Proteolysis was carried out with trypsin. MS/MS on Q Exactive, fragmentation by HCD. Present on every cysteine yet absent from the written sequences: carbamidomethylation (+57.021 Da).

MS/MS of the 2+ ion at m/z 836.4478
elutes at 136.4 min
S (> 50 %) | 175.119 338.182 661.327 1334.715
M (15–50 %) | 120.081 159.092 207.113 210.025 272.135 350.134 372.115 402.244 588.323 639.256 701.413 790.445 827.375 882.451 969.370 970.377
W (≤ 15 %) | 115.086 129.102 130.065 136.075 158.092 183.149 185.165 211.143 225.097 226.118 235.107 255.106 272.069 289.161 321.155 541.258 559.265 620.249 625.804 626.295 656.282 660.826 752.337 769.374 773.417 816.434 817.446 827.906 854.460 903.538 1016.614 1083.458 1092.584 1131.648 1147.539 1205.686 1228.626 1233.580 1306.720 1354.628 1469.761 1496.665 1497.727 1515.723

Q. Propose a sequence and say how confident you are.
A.
1. [-17.0265]-QCLRDIIPIIEYR, high

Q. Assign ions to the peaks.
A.
175.119 → y1
338.182 → y2
1334.715 → b11
790.445 → y6
882.451 → b7
639.256 → b5-NH3
272.135 → internal RD
1016.614 → y8
1092.584 → b9
136.075 → imm(Y)
656.282 → b5
321.155 → y2-NH3
903.538 → y7
1306.720 → a11
158.092 → y1-NH3
183.149 → internal IP-CO
1205.686 → b10
1131.648 → y9
769.374 → b6
211.143 → internal IP
541.258 → b4
272.069 → b2
854.460 → a7
752.337 → b6-NH3
773.417 → y6-NH3

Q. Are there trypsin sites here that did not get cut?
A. 1 missed, following R4.

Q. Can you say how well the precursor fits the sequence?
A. Since the calculated m/z is 836.4480, the error works out to -0.2 ppm.

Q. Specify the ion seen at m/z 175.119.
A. The ion y1 accounts for m/z 175.119: the last residue (R), charge 1+.

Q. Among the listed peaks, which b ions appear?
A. b2, b4, b5, b6, b7, b9, b10 and b11.